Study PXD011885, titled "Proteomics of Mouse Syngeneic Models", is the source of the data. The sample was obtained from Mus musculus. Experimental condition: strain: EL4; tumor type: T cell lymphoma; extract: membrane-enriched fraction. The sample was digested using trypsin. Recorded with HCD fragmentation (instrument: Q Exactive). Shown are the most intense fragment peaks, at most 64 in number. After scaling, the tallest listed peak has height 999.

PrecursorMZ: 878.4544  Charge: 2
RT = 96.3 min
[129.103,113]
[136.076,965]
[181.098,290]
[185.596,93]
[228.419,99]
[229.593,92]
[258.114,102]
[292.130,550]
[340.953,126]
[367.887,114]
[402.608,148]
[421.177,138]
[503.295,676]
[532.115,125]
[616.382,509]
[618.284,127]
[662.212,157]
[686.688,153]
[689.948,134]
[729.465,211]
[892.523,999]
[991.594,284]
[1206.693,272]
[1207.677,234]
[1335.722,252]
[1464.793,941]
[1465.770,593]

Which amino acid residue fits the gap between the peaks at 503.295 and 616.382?
A difference of 113.087 is observed; it matches leucine or isoleucine (L/I), residue mass 113.084.

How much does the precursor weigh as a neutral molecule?
Using (m/z − 1.00728) × 2, the mass is 1754.894 Da.

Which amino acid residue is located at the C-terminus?
Arginine, symbol R.

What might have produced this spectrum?
#1 YQEESQVYLLGTGLR, confident

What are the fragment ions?
503.295 → y5+
616.382 → y6+
729.465 → y7+
892.523 → y8+
991.594 → y9+
1206.693 → y11+
1335.722 → y12+
1464.793 → y13+
292.130 → b2+
421.177 → b3+
136.076 → Y immonium

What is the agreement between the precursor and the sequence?
By calculation the m/z is 878.4492, which means an error of +5.9 ppm.